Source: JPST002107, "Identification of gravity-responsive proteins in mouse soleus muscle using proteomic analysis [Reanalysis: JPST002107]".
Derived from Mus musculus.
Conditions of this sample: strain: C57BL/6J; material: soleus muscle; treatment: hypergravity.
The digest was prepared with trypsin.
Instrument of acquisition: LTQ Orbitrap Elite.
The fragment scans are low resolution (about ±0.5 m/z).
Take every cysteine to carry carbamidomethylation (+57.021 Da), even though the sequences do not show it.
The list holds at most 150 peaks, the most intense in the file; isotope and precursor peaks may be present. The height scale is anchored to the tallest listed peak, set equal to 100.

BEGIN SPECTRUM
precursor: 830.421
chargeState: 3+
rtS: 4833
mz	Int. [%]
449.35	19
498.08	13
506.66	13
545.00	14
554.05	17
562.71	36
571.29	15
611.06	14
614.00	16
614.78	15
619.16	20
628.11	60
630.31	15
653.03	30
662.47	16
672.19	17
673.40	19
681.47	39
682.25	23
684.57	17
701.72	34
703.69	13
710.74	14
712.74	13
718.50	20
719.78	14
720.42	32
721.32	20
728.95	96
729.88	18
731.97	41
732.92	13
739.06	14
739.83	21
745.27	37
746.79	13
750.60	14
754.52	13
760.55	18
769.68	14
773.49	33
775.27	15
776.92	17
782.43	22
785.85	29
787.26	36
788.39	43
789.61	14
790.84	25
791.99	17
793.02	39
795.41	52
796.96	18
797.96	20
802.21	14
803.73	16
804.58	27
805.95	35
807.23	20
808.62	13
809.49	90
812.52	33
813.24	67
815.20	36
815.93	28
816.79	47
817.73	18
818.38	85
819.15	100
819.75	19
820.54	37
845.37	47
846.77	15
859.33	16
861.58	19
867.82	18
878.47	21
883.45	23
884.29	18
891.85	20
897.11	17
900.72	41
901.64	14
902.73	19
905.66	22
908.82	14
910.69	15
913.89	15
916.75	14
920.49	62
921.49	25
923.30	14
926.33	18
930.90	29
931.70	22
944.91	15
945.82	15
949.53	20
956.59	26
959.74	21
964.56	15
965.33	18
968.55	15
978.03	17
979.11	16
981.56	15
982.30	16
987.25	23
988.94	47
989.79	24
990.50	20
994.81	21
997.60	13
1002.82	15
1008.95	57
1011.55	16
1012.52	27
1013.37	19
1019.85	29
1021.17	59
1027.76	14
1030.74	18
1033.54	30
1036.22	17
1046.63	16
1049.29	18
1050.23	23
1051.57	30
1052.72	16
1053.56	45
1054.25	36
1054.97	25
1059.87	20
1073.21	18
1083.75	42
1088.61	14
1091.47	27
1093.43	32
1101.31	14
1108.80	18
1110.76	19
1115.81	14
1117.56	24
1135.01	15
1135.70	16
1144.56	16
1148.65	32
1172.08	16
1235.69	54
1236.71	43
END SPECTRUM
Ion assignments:
y5 449.35
y9 920.49
y10 1033.54
y11 1148.65
y12 1235.69
y18^2 981.56
b7 883.45
b8 1012.52
b10^2 628.11
b12^2 728.95
b15^2 900.72
b16^2 964.56
b17^2 1021.17
b19^2 1093.43
y9 isotope 921.49
b8 isotope 1013.37
y12 isotope 1236.71
Peptide candidates: {"RENKNLQEEISDLTEQLGSTGK": "very strong"}
Modifications: none | Molecular formula: C102H173N31O41 | Explained intensity: 17% | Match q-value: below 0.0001 | Protein match: Myosin-7 (Myh7, Q91Z83) | Location: 1500-1521 | Species: Mus musculus | Neutral mass: 2488.241 Da